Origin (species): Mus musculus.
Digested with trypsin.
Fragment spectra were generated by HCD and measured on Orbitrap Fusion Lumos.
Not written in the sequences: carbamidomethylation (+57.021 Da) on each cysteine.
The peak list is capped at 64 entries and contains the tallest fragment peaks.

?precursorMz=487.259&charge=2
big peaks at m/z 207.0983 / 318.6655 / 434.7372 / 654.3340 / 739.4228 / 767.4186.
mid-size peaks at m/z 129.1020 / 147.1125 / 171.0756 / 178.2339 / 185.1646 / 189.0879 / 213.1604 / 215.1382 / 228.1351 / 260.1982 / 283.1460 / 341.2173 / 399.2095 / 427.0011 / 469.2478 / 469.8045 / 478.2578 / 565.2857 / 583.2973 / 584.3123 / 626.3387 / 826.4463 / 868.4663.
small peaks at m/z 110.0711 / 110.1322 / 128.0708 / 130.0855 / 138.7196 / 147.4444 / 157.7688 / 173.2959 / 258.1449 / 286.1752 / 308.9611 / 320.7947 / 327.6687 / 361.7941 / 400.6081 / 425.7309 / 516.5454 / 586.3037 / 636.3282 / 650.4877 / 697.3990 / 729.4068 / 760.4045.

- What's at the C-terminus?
  That is serine (S).

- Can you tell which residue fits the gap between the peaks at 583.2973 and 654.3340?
  The spacing comes out at 71.0367. That corresponds to alanine (A), residue mass 71.0371.

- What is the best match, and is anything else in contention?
  RGGAGPSAITS
Certainty: almost certain

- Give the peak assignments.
  y2 (207.10), y5 (478.26), b5 (399.21), b7 (583.30), b8 (654.33), b8++ (327.67), b9 (767.42), b10 (868.47), b10++ (434.74), y2-H2O (189.09), b7-H2O (565.29), b7-H2O++ (283.15), b8-H2O (636.33), b8-H2O++ (318.67), b10-H2O++ (425.73), a8 (626.34), a9 (739.42), int IT (215.14), int AIT (286.18)

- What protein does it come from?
  Phospholipid scramblase 3 (Plscr3, Q9JIZ9), residues 286 to 296.

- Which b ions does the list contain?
  b5, b7, b8, b9 and b10.